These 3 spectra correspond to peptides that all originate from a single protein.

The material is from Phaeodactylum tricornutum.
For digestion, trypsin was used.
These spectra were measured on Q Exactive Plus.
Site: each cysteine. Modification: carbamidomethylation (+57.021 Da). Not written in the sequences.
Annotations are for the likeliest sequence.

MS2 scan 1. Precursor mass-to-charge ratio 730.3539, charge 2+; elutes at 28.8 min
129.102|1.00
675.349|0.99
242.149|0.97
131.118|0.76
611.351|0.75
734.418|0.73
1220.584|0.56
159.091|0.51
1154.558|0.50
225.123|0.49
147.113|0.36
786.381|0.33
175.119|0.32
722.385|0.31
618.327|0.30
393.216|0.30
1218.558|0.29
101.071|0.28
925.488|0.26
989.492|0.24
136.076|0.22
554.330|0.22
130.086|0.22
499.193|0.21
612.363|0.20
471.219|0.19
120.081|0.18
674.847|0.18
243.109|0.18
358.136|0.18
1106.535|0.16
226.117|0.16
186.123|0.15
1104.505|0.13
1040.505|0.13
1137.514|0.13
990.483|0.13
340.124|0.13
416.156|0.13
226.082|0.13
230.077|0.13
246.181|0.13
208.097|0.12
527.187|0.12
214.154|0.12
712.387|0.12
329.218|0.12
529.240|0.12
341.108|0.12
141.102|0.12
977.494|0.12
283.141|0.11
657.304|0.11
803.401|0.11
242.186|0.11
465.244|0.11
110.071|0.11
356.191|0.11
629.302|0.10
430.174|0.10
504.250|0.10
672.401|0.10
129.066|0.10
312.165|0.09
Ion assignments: 147.113 (y1+), 246.181 (y2+), 393.216 (y3+), 618.327 (y5+), 675.349 (y6+), 803.401 (y7+), 989.492 (y8+), 1104.505 (y9+), 1218.558 (y10+), 242.149 (b2+), 356.191 (b3+), 471.219 (b4+), 657.304 (b5+), 129.102 (y1-H2O+), 130.086 (y1-NH3+), 329.218 (y3-CH4SO+), 504.250 (y4-NH3+), 554.330 (y5-CH4SO+), 611.351 (y6-CH4SO+), 786.381 (y7-NH3+), 925.488 (y8-CH4SO+), 1154.558 (y10-CH4SO+), 225.123 (b2-NH3+), 214.154 (a2+), 629.302 (a5+), 283.141 (internal QGP), 358.136 (internal QND), 416.156 (internal NDW), 430.174 (internal DWQ), 101.071 (imm. Q), 159.091 (imm. W)
Best candidate: IQNDWQGPQM[Oxidation]VK
Confidence: high

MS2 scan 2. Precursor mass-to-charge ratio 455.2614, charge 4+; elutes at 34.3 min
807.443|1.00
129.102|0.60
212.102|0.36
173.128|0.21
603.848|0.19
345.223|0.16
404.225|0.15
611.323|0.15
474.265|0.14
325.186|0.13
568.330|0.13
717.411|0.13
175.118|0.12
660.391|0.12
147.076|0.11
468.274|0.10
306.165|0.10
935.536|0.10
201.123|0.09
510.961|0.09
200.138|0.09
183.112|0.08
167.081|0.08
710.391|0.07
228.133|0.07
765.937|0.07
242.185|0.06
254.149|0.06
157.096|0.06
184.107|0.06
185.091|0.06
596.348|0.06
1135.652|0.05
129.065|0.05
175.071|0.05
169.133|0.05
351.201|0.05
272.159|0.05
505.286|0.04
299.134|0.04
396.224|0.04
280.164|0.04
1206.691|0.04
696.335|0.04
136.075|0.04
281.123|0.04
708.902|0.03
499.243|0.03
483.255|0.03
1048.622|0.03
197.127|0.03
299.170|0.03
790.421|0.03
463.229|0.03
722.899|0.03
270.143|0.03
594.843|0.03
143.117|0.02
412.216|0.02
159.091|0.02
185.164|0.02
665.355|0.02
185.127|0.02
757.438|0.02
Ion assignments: 175.118 (y1+), 345.223 (y3+), 474.265 (y4+), 611.323 (y5+), 306.165 (y5++), 710.391 (y6+), 807.443 (y7+), 404.225 (y7++), 935.536 (y8+), 468.274 (y8++), 1048.622 (y9+), 1135.652 (y10+), 568.330 (y10++), 1206.691 (y11+), 603.848 (y11++), 660.391 (y12++), 717.411 (y13++), 765.937 (y14++), 510.961 (y14+++), 201.123 (b2+), 790.421 (y7-NH3+), 594.843 (y11-H2O++), 708.902 (y13-NH3++), 183.112 (b2-H2O+), 270.143 (b3-H2O+), 665.355 (b7-H2O+), 173.128 (a2+), 147.076 (internal SS-CO), 157.096 (internal SP-CO), 167.081 (internal SP-H2O), 169.133 (internal PV-CO), 175.071 (internal SS), 184.107 (internal PN-CO), 185.091 (internal SP), 185.127 (internal LA), 197.127 (internal PV), 200.138 (internal NL-CO), 212.102 (internal PN), 228.133 (internal NL), 242.185 (internal LK), 254.149 (internal LAS-H2O), 272.159 (internal LAS), 281.123 (internal SPN-H2O), 299.134 (internal SPN), 299.170 (internal NLA), 325.186 (internal PNL), 396.224 (internal PNLA), 412.216 (internal SPNL), 463.229 (internal PVHE), 483.255 (internal PNLAS)
Best candidate: ISSPNLASLKPVHEGIR
Confidence: high

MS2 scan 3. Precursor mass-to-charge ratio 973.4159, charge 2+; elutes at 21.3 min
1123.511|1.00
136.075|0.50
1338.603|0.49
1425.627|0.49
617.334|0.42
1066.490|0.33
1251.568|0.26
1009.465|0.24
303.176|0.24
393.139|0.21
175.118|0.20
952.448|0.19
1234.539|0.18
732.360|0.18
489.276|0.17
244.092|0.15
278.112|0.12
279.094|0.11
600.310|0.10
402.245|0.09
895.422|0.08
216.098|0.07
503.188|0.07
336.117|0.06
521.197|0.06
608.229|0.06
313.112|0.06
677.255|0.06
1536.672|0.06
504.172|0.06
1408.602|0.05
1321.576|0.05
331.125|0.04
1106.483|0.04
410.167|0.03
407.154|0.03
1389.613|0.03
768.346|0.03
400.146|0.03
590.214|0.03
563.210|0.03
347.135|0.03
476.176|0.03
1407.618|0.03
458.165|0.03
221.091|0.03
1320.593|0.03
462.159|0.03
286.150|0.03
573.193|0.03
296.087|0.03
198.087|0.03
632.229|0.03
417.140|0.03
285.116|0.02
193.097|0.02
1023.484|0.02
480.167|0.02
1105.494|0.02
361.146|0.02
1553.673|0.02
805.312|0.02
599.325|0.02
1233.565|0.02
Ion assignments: 175.118 (y1+), 303.176 (y2+), 402.245 (y3+), 489.276 (y4+), 617.334 (y5+), 732.360 (y6+), 895.422 (y7+), 952.448 (y8+), 1009.465 (y9+), 1066.490 (y10+), 1123.511 (y11+), 1251.568 (y12+), 1338.603 (y13+), 1425.627 (y14+), 1553.673 (y15+), 278.112 (b3+), 393.139 (b4+), 521.197 (b5+), 608.229 (b6+), 286.150 (y2-NH3+), 599.325 (y5-H2O+), 600.310 (y5-NH3+), 1105.494 (y11-H2O+), 1106.483 (y11-NH3+), 1233.565 (y12-H2O+), 1234.539 (y12-NH3+), 1320.593 (y13-H2O+), 1321.576 (y13-NH3+), 1407.618 (y14-H2O+), 1408.602 (y14-NH3+), 1536.672 (y15-NH3+), 768.346 (y15-H2O++), 503.188 (b5-H2O+), 504.172 (b5-NH3+), 590.214 (b6-H2O+), 677.255 (b7-H2O+), 805.312 (b8-H2O+), 193.097 (internal GY-CO), 198.087 (internal QS-H2O), 216.098 (internal QS), 221.091 (internal GY), 244.092 (internal DQ), 279.094 (internal YD), 313.112 (internal DQS-H2O), 331.125 (internal DQS), 336.117 (internal GYD), 407.154 (internal YDQ), 136.075 (imm. Y)
Best candidate: GGYDQSSQGGGGYDQSVQR
Confidence: high

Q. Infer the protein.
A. Uncharacterized protein (PTTT1_LOCUS5717, A0A8J9SW73).

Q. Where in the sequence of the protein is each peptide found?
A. IQNDWQGPQMVK (30-41), ISSPNLASLKPVHEGIR (64-80), GGYDQSSQGGGGYDQSVQR (169-187).

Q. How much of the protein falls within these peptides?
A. They cover 22% of the protein, 48 of its 219 residues.